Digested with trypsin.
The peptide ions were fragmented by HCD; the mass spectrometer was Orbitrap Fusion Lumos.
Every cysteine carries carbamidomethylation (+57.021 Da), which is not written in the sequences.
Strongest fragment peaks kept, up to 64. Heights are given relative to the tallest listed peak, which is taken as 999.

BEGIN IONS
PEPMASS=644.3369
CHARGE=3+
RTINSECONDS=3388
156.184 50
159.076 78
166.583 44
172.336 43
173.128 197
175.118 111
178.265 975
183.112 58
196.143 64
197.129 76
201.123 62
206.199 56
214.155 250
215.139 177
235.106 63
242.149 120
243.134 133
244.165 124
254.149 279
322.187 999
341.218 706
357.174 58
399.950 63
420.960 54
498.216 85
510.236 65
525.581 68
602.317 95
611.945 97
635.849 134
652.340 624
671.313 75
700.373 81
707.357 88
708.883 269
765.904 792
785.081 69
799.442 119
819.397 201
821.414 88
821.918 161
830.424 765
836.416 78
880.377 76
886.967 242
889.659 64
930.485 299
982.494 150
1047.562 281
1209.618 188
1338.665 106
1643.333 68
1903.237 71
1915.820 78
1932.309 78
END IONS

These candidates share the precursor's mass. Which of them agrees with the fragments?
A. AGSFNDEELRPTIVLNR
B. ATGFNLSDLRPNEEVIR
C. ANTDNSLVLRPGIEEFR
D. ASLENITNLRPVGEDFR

Pick D, ASLENITNLRPVGEDFR.

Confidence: secure, 99%
Annotated peaks:
175.118	y1+
322.187	y2+
819.397	y7+
652.340	y11++
708.883	y12++
765.904	y13++
830.424	y14++
886.967	y15++
930.485	y16++
159.076	b2+
700.373	y12-NH3++
821.414	y14-H2O++
821.918	y14-NH3++
254.149	b3-H2O+
498.216	b5-NH3+
244.165	a3+
173.128	int(SL-CO)
183.112	int(SL-H2O)
197.129	int(PV)
201.123	int(SL)
215.139	int(IT)
243.134	int(LE)
357.174	int(LEN)